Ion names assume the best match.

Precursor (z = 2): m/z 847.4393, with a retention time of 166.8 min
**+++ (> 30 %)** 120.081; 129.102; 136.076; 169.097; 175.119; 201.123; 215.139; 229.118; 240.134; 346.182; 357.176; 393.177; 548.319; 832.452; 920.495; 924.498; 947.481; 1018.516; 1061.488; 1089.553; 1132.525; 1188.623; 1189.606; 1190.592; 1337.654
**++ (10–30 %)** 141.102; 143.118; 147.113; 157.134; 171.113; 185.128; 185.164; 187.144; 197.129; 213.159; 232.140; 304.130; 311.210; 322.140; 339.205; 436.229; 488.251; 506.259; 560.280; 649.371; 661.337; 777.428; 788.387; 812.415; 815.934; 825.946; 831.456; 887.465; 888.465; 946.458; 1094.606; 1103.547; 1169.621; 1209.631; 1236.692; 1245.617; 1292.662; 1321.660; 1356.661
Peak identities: 136.076 -> Imm-Y | 175.119 -> y1 | 304.130 -> b3-H2O | 322.140 -> b3 | 357.176 -> internal LNE | 393.177 -> b4 | 488.251 -> b5-H2O | 506.259 -> b5 | 832.452 -> y7 | 947.481 -> y8 | 1018.516 -> y9 | 1089.553 -> y10 | 1188.623 -> y11
Leading candidate: ASYALVAADSTILNER [99%]
Mods: none | Chemical formula: C73H120N20O26 | Precursor mass error: -2.5 ppm | Share of listed intensity explained: 26% | Backbone bonds with an ion: 8 of 15 | Observed mass: 1692.864 Da | Residues whose order the peaks leave open: A1-Y3, S10-E15

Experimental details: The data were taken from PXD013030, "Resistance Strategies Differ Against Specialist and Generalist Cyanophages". The digestion used trypsin. How were the spectra acquired? On Q Exactive, using HCD.